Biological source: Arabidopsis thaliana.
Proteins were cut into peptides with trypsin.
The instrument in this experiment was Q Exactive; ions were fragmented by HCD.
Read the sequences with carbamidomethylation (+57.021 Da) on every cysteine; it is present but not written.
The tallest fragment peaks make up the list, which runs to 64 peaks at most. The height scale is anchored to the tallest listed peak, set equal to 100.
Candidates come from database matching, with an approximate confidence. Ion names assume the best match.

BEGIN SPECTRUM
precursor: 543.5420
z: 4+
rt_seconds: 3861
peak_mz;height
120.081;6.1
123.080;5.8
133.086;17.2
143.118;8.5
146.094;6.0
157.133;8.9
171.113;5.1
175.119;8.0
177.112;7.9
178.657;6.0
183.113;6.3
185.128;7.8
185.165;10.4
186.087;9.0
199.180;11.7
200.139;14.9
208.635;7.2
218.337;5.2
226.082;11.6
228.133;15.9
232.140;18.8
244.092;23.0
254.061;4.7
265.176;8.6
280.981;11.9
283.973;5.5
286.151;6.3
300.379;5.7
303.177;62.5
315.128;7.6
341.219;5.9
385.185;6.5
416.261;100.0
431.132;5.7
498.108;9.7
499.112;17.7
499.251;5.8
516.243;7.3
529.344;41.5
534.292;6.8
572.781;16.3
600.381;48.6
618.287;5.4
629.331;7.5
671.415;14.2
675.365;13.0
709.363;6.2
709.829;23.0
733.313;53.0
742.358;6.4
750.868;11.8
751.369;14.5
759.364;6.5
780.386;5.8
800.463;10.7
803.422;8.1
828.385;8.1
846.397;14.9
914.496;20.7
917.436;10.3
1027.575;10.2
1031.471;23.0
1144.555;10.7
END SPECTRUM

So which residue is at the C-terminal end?
Arginine, symbol R.

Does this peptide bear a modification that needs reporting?
No, none.

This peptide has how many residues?
22 amino acid residues.

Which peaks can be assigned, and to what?
175.119 → y1
232.140 → y2
303.177 → y3
416.261 → y4
208.635 → y4 2+
529.344 → y5
265.176 → y5 2+
600.381 → y6
671.415 → y7
800.463 → y8
914.496 → y9
1027.575 → y10
618.287 → b7
733.313 → b8
846.397 → b9
917.436 → b10
1031.471 → b11
1144.555 → b12
286.151 → y3-NH3
385.185 → b4-H2O
828.385 → b9-H2O
171.113 → a2
228.133 → a3
157.133 → int LA-CO
185.128 → int LA
186.087 → int AN
226.082 → int NE-H2O
244.092 → int NE
315.128 → int NEA
341.219 → int NLL
120.081 → F immonium

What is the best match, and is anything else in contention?
TPGFSGADLANLLNEAAILAGR
How sure: 0.99

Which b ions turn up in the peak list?
b7, b8, b9, b10, b11 and b12.

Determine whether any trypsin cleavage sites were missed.
Zero.